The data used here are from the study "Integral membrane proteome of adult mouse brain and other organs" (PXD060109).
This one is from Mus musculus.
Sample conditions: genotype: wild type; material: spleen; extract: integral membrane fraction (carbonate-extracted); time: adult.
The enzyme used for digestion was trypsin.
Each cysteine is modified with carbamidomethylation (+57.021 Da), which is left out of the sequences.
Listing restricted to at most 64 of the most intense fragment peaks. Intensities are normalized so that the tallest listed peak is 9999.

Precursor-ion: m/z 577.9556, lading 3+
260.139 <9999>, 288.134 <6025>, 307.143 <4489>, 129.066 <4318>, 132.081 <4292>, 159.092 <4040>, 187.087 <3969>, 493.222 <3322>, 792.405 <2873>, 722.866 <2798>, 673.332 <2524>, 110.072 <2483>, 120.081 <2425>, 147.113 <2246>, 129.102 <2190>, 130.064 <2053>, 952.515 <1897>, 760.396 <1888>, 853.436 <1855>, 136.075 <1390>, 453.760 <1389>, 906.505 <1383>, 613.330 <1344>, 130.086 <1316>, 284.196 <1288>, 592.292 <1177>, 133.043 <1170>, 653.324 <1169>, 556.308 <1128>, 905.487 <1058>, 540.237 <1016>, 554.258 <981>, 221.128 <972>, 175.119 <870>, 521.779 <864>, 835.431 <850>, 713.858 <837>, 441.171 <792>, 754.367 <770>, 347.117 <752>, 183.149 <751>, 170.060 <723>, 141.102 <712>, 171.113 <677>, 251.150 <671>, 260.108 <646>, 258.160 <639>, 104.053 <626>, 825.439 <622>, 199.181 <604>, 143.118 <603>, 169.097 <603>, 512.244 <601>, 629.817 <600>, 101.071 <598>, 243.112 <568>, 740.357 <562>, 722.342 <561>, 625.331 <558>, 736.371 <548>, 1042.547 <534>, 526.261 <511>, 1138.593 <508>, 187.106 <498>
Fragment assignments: 110.072 (immonium H), 129.102 (y1-H2O), 130.086 (y1-NH3), 133.043 (immonium C(cam)), 147.113 (y1), 159.092 (immonium W), 169.097 (internal VS-H2O), 187.106 (internal VS), 251.150 (internal HL), 260.139 (a2), 288.134 (b2), 307.143 (y2), 347.117 (internal WC), 441.171 (internal STDH), 493.222 (y3), 521.779 (y8++), 592.292 (y4), 629.817 (y10++), 673.332 (y11++), 713.858 (y12-H2O++), 722.866 (y12++), 792.405 (y6), 905.487 (y7), 1042.547 (y8)
Potential peptides:
* TWVSTDHLSIVWCK (0.99)
Mods: only the fixed ones | Monoisotopic mass: 1730.8450 Da | Intensity explained: 52% | From protein: GPI inositol-deacylase (Pgap1, Q3UUQ7) | Protein positions: 276-289 | Species: Mus musculus | Precursor neutral mass: 1730.845 Da | Order not fixed by the main ion series: T1-W2, T5-D6, S9-I10
Likely interfering peptide: GILLFGPPGTGK [z=2] - 171.113 (b2), 284.196 (b3), 556.308 (y6), 613.330 (y7), 760.396 (y8)